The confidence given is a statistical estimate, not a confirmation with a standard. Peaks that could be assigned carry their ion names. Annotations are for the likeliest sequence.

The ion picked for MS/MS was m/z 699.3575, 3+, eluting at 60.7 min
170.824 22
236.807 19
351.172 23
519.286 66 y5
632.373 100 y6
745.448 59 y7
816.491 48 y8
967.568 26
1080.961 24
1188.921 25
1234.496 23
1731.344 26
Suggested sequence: EGAEFFPSQSSLAIIGSSLR (confidence 0.60)
Neutral mass: 2095.051 Da

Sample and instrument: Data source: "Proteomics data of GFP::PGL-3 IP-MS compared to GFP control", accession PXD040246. Source species: Caenorhabditis elegans. Conditions of this sample: material: embryos; treatment: heat stress (26 °C); extract: GFP-Trap immunoprecipitation. Digestion was done with trypsin. Fragmentation was carried out by HCD, with Orbitrap Exploris 480 as the instrument.